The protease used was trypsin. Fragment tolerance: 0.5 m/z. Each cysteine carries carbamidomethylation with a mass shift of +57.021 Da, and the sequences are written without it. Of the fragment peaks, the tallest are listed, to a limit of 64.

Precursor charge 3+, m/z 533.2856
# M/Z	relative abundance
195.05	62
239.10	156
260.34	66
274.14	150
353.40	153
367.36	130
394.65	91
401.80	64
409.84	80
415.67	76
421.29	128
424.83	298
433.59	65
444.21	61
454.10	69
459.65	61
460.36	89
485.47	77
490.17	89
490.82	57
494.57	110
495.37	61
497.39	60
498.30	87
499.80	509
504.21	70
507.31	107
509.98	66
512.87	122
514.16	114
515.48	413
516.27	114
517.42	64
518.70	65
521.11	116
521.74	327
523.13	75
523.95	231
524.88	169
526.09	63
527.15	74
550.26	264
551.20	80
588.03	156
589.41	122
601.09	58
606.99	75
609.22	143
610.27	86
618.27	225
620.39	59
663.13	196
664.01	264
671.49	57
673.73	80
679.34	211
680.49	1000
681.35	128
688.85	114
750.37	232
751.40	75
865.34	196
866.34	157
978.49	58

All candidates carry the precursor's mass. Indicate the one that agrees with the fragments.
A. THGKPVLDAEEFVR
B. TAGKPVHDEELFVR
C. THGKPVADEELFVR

A, THGKPVLDAEEFVR.

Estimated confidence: fairly confident, 90%
Peak identities: 274.14 y2, 421.29 y3, 550.26 y4, 679.34 y5, 750.37 y6, 865.34 y7, 978.49 y8, 490.17 y8²⁺, 588.03 y10²⁺, 680.49 y12²⁺, 499.80 y13³⁺, 239.10 b2, 620.39 b6, 367.36 b7²⁺, 424.83 b8²⁺, 460.36 b9²⁺, 589.41 b11²⁺, 663.13 b12²⁺, 671.49 y12-H2O²⁺, 504.21 b5-NH3, 551.20 y4 13C, 751.40 y6 13C